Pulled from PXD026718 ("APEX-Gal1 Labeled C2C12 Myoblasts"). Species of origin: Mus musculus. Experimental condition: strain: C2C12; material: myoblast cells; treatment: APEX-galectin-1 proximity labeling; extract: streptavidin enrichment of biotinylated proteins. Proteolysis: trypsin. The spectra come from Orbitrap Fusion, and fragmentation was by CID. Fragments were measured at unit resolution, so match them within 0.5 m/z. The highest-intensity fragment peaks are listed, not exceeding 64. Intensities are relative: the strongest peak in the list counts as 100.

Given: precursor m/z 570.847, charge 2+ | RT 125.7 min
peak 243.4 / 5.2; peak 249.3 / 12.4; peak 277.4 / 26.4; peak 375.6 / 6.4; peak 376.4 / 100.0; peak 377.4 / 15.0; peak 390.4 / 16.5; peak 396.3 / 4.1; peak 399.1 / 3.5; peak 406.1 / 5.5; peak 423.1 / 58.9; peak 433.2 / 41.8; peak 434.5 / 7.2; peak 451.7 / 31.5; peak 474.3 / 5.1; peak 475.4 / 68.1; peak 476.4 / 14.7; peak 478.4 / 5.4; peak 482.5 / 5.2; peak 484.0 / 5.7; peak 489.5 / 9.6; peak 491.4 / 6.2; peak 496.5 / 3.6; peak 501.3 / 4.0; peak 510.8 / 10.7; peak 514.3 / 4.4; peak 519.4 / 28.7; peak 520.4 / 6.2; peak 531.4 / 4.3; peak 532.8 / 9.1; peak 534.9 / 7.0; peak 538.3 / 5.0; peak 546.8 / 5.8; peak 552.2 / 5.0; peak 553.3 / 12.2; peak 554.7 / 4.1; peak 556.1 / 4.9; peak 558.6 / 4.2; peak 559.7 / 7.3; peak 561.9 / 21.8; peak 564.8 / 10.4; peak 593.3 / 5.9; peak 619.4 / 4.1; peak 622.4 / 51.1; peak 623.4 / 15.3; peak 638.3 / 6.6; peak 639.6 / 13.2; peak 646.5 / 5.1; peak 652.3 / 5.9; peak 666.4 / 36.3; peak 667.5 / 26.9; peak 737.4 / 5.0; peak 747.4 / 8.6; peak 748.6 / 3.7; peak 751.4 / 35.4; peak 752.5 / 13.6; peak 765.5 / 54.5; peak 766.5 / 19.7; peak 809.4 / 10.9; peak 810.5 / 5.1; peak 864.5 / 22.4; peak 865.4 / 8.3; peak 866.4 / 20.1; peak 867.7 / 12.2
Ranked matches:
* LYIEFVK[TMT6plex]: almost certain
Mods: a TMT 6/10/11-plex tag on K7
Chemical formula: C54[13C]4H90N9[15N]O13
Backbone bonds with an ion: 5 of 6
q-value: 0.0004
Taxon: Mus musculus
Fragment ions:
m/z 249.3: a2
m/z 277.4: b2
m/z 376.4: y1 or y4^2
m/z 390.4: b3
m/z 433.2: y5^2
m/z 475.4: y2
m/z 476.4: y2+i
m/z 501.3: b4-18
m/z 519.4: b4
m/z 520.4: b4+i
m/z 561.9: prec-18^2
m/z 622.4: y3
m/z 623.4: y3+i
m/z 666.4: b5
m/z 747.4: b6-18
m/z 748.6: b6-18+i
m/z 751.4: y4
m/z 752.5: y4+i
m/z 765.5: b6
m/z 766.5: b6+i
m/z 864.5: y5
m/z 865.4: y5+i